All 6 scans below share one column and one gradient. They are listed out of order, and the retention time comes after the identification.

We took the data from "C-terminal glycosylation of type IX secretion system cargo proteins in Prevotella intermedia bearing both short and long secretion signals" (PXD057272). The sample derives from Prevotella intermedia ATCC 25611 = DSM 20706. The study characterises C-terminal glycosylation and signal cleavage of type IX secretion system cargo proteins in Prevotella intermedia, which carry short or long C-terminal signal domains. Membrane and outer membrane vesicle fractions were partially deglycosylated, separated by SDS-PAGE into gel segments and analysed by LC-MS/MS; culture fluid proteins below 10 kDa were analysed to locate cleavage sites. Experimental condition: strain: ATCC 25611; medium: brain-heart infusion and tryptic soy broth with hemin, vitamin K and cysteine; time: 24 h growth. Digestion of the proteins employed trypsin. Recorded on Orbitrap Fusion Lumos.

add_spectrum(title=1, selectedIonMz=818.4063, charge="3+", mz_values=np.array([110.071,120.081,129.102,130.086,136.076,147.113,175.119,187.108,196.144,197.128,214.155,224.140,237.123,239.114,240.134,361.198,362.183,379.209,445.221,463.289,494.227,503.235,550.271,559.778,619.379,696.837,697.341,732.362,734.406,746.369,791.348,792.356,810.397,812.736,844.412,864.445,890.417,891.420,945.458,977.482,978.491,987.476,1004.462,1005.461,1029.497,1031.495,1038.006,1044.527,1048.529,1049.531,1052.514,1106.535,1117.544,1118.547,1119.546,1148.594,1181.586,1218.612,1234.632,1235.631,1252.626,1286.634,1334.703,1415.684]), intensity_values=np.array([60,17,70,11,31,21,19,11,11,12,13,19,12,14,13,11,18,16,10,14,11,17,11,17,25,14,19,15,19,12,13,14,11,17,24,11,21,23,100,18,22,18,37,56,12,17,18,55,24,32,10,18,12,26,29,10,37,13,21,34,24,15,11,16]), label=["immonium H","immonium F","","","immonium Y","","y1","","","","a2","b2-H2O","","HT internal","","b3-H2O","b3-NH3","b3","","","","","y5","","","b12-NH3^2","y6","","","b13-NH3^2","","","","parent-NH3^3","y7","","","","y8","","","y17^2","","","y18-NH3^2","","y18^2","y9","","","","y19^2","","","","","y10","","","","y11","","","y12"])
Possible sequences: {"QLHTAETEKYAHVTFFFNGGR": "99%"}
Further peaks fit a co-eluting peptide: TYAHFNGVNLVSVANENGVTSKK (3+, m/z 817.08): y1 147.113, y4 463.289, y6 619.379, b7 791.348, b8 890.417, b9 1004.462, b10 1117.544
Eluted at 34.9 min

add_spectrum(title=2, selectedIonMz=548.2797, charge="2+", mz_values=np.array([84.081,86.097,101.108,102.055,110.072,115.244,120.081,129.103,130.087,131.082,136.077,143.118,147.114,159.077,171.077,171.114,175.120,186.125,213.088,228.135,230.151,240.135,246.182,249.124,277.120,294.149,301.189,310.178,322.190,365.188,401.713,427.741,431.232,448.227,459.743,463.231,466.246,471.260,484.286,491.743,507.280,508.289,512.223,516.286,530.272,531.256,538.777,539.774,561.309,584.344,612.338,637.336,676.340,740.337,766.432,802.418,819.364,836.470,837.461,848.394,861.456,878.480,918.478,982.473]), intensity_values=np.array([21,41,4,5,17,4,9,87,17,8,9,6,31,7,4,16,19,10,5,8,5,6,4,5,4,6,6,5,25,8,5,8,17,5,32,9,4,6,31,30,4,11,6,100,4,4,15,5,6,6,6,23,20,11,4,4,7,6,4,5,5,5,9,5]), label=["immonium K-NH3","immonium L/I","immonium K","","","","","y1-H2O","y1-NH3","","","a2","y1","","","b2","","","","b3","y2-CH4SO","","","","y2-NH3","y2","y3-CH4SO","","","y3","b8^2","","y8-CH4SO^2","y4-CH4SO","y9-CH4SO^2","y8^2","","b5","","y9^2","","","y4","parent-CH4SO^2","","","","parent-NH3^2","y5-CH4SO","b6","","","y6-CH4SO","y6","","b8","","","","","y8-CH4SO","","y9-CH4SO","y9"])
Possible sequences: {"LGGKDIM(ox)AM(ox)K": "99%"}
Eluted at 18.2 min

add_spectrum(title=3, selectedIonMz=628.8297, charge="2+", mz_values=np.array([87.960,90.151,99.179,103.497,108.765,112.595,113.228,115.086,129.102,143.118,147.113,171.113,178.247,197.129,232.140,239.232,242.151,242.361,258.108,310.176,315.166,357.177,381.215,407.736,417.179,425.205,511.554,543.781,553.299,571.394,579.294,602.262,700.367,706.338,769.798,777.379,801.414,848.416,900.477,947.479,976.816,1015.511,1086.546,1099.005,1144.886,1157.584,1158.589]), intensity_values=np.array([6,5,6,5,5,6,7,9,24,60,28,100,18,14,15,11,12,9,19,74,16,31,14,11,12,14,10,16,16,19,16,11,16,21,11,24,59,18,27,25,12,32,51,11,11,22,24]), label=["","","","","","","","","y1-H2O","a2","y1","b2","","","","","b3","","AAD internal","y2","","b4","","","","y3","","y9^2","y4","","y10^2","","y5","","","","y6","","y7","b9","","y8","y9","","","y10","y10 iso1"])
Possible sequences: {"VAADVTFKDYK": "99%"}
Eluted at 27.2 min

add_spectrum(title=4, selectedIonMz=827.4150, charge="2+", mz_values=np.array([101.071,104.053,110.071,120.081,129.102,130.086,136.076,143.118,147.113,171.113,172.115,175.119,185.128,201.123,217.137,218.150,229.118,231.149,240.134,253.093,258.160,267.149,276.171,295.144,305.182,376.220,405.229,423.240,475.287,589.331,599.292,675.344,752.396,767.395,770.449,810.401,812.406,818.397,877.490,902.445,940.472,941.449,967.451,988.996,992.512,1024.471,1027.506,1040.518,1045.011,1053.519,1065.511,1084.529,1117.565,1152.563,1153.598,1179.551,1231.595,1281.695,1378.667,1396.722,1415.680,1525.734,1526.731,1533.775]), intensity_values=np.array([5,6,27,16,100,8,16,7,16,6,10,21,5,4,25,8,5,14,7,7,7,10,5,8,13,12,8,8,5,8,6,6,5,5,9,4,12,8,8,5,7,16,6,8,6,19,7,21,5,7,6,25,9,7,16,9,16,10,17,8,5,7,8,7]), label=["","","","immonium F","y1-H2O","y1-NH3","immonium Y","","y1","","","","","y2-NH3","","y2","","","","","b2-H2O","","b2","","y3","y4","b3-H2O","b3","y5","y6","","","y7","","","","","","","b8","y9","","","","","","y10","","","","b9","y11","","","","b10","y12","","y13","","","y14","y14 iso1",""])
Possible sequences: {"KFFFGSSTYNVASAK": "99%"}
Further peaks fit a co-eluting peptide: MLKESNELHDKLVENVNYFR (3+, m/z 826.75): y1 175.119, y4 599.292, y6 812.406, y7 941.449, y8 1040.518, y9 1153.598, y10 1281.695, y11 1396.722, y12 1533.775
Eluted at 35.0 min

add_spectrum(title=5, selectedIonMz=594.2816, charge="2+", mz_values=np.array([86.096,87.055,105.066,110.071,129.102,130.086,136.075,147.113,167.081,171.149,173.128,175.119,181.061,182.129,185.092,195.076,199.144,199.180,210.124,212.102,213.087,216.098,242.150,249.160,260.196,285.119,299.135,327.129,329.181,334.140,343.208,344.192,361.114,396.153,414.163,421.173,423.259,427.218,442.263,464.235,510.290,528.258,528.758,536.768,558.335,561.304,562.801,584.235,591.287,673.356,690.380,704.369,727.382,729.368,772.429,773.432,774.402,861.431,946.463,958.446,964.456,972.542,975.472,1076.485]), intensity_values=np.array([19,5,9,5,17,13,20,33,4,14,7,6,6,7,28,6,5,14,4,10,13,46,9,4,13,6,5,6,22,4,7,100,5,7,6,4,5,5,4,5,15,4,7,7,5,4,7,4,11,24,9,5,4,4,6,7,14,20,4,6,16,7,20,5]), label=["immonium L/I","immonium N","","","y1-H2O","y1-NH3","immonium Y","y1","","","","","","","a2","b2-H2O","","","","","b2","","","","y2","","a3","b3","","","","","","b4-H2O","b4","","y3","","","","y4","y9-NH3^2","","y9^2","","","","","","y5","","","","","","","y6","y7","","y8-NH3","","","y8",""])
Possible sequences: {"DPNSTYSYIK": "99%"}
Eluted at 30.4 min

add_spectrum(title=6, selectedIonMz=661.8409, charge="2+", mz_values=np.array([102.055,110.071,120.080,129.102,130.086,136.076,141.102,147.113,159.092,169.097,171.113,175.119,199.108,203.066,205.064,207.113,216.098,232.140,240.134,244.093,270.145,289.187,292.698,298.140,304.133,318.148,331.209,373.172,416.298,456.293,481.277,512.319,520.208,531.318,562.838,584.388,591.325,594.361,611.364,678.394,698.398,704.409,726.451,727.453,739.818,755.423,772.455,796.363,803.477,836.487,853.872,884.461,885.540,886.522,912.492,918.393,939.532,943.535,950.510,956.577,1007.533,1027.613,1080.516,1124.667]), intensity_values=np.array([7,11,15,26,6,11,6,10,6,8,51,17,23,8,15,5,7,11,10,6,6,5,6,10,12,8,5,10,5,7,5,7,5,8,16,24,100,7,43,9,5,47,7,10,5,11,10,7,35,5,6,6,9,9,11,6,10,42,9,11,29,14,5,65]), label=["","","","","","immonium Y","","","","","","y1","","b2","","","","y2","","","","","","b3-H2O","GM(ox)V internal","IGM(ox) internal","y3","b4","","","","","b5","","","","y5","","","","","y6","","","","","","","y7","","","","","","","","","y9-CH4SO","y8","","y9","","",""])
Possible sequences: {"DSIGM(ox)VLPYVGR": "99%"}
Further peaks fit a co-eluting peptide: TPPAAIQLLEAAK (2+, m/z 661.89): y1 147.113, b2 199.108, y3 289.187, y7 772.455, y8 885.540, y9 956.577, y10 1027.613, y11 1124.667
Eluted at 44.9 min